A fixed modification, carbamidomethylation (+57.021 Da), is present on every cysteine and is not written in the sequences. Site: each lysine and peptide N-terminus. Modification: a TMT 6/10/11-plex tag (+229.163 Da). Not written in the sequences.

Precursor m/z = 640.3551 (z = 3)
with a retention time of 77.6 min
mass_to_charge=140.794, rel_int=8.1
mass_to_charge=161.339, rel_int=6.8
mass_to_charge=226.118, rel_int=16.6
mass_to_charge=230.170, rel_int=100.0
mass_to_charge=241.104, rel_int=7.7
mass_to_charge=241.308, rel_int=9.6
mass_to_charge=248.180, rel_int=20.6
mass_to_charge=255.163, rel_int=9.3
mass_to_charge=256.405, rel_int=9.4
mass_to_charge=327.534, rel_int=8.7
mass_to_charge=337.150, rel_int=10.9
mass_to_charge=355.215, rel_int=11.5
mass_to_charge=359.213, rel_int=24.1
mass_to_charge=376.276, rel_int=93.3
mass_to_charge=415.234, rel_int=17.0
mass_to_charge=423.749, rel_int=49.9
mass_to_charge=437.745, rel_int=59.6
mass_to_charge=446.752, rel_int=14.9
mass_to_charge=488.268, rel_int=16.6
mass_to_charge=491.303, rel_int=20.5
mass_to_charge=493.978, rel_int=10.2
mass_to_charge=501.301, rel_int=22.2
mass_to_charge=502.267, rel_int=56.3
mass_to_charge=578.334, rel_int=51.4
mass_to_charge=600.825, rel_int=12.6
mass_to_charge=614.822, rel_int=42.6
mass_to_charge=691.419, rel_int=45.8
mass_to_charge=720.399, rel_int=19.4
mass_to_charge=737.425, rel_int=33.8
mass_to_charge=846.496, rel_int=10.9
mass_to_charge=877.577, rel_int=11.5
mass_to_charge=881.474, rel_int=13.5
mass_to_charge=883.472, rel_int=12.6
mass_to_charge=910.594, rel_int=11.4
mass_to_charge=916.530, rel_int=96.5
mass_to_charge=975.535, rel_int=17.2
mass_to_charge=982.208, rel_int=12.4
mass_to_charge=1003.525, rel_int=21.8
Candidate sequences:
#1 DRVHHEPQLSDK (prob. 0.99)
Formula: C77[13C]8H137N23[15N]2O25 | Theoretical neutral mass: 1918.0427 Da | Precursor mass error: +0.4 ppm | Explained intensity: 69% | Bond coverage: 8 of 11 | Protein: Calumenin (CALU, O43852) | Location: 26-37 | Taxon: Homo sapiens | Stretches of unproven order: D1-R2, V3-H4, P7-Q8
Peak assignments: 376.276 y1, 491.303 y2, 578.334 y3, 691.419 y4, 916.530 y6, 501.301 b2, 737.425 b4, 437.745 b5(2+), 1003.525 b6, 502.267 b6(2+), 614.822 b8(2+), 720.399 b4-17, 975.535 a6, 226.118 internal PQ, 230.170 cleaved tag

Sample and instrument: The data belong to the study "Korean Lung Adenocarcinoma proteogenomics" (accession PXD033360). This one is from Homo sapiens. Conditions of this sample: material: lung tissue; clinical group: never-smoker lung adenocarcinoma without EGFR or ALK alteration; extract: tryptic peptides, high-pH reversed-phase fraction, global proteome; fraction: 22. Peptides were produced with trypsin as the protease. Acquisition details: instrument Q Exactive, fragmentation HCD.